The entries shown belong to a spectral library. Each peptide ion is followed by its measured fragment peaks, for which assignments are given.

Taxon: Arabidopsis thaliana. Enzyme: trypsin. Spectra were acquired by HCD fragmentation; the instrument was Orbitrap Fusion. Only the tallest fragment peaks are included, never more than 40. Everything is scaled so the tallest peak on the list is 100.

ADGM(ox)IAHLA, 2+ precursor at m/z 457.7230
[86.0962,100] = imm. L/I|[105.4026,15]|[110.0716,27] = imm. H|[124.0395,18]|[141.0657,58]
[159.0764,30] = a2|[181.6255,39]|[187.0722,44] = b2|[195.2565,12]|[200.1394,28]
[205.0649,15] = GM(ox) internal|[209.1031,32] = AH internal|[244.0929,18] = b3|[248.2716,13]|[279.0086,12]
[281.1262,27]|[288.2037,17]|[289.2074,18]|[322.1870,48] = y3-H2O|[340.1996,34] = y3
[411.2358,30] = y4|[430.2694,26]|[462.2505,18]|[524.3234,34] = y5|[728.3867,20] = y7
[801.4455,22]
Confidence: firm

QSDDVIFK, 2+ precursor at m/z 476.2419
[84.0442,24] = imm. Q-NH3|[84.0805,26] = imm. K-NH3|[86.0960,20] = imm. L/I|[87.0550,11]|[88.0390,22] = imm. D
[101.0706,17] = a1|[110.0710,13]|[120.0805,36] = imm. F|[126.0547,13]|[129.1021,39] = y1-H2O
[130.0861,35] = y1-NH3|[133.0606,21]|[147.1126,76] = y1|[171.0765,22]|[181.6203,14]
[181.6395,9]|[199.0713,10] = b2-NH3|[212.1027,9]|[276.1706,16] = y2-H2O|[294.1812,100] = y2
[314.0980,10] = b3-NH3|[330.1312,11] = DDV internal|[383.1210,11]|[407.2658,37] = y3|[411.1167,9]
[428.1417,30] = b4-H2O|[429.1260,43] = b4-NH3|[467.2384,55] = parent-H2O^2|[482.1867,12]|[488.2877,23]
[500.1989,19]|[506.3330,14] = y4|[527.2106,48] = b5-H2O|[528.1968,10] = b5-NH3|[621.3599,18] = y5
[626.4263,11]|[640.2930,33] = b6-H2O|[736.3885,23] = y6|[763.4855,8]|[823.4153,9] = y7
Confidence: firm

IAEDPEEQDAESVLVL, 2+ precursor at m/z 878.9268
[173.1286,12]|[181.6195,16]|[181.6377,14]|[185.1288,27] = b2|[185.1647,39]
[199.0713,16]|[201.0866,12] = AE internal|[213.1595,33] = y2-H2O|[227.1025,13] = PE internal|[231.1705,43] = y2
[270.1074,16]|[314.1714,12] = b3|[316.1136,17] = AED internal|[356.1451,18] = PEE internal|[429.1991,41] = b4
[484.2038,26] = PEEQ internal|[513.1958,13]|[549.7319,19]|[599.2325,38] = PEEQD internal|[648.7714,17]
[655.2925,20] = b6|[657.7708,13]|[670.2689,15] = PEEQDA internal|[671.2579,11]|[784.3347,51] = b7
[799.3142,28]|[868.3335,20]|[912.3938,41] = b8|[914.3408,26]|[938.4528,17]
[967.4025,16]|[1027.4236,45] = b9|[1067.4741,11]|[1098.4587,62] = b10|[1099.4753,13]
[1227.4987,20] = b11|[1296.5233,100] = b12-H2O|[1314.5336,40] = b12|[1395.6072,21]|[1413.5983,18] = b13
Confidence: firm

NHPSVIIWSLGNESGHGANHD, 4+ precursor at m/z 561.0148
[110.0710,65] = imm. H|[130.0650,43]|[159.0915,100] = imm. W|[173.1279,30]|[181.6247,45]
[195.0873,19] = GH internal|[235.0818,21] = b2-NH3|[239.1138,52]|[252.1093,59] = b2|[271.1025,16] = y2
[306.1746,17]|[381.6814,22]|[406.5212,15]|[440.2015,17]|[474.2816,18]
[513.2039,24] = y5|[517.2473,28] = b5-H2O|[535.2632,59] = b5|[536.0265,29]|[540.7517,15]
[547.7161,53] = y11^2|[552.2993,20]|[581.7812,18]|[595.7575,15]|[604.2607,32] = y12^2
[604.7617,33] = y12^2+i|[607.6407,16]|[639.2703,16] = y13-NH3^2|[647.7782,48] = y13^2|[648.3480,90] = b6
[650.2556,17] = y6|[668.6760,17]|[698.3770,51]|[699.3915,15]|[761.4302,60] = b7
[794.3206,38] = y8|[798.4093,28]|[811.4625,33]|[924.5391,28]|[1094.4259,28] = y11
Confidence: firm